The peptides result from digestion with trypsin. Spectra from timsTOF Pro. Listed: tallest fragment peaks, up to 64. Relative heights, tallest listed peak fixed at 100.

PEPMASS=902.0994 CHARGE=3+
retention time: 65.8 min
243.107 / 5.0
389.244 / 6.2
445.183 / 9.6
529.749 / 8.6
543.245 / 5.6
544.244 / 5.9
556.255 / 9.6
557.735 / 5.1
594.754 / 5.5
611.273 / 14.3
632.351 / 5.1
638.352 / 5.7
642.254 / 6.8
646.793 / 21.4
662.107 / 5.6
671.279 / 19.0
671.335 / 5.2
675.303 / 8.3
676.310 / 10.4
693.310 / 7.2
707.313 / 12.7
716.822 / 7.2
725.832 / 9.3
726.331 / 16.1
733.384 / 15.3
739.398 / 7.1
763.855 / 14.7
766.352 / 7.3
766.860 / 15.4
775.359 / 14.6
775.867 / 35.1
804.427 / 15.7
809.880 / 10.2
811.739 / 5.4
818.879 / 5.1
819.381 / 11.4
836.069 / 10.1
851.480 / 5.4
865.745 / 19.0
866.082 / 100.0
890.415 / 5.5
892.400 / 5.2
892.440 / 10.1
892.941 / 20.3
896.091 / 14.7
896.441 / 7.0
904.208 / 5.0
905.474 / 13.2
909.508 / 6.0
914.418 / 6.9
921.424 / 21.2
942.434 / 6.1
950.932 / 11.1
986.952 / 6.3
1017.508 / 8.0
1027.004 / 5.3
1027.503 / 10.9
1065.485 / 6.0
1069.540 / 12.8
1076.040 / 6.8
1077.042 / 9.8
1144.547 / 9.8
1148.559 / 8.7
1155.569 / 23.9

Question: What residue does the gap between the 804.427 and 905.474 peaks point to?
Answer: The distance between the peaks is 101.047, which fits the residue mass of threonine (T), 101.048.

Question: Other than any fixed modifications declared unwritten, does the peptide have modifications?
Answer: No modification to report.

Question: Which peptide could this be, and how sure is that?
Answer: AEAHFDIHHYAGTVSYTATGWLEK
Posterior probability: 99%
Other candidates: none

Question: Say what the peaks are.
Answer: 389.24 y3, 529.75 b9++, 556.26 b5, 611.27 b10++, 632.35 y5, 646.79 b11++, 671.28 b6, 675.30 b12++, 716.82 b13-H2O++, 725.83 b13++, 726.33 b13++ M+1, 733.38 y6, 766.35 b7-H2O, 775.36 b14++, 804.43 y7, 809.88 b15-H2O++, 818.88 b15++, 892.44 y16++, 892.94 y16++ M+1, 896.09 precursor-H2O+++, 905.47 y8, 921.42 b8, 950.93 b17++, 1017.51 y18++, 1065.49 b20++, 1148.56 y20++, 1155.57 y10

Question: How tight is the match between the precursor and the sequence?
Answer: The mass error is +1.7 ppm, as the calculated m/z is 902.0979.

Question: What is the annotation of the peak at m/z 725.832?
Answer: The m/z 725.832 peak is b13++, meaning the first 13 residues (AEAHFDIHHYAGT), charge 2+.

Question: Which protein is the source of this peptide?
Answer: Myosin heavy chain (EDS130_LOCUS17796, A0A814KYG7, Adineta ricciae), residues 580 to 603; it is shared, with other genes numbering 3.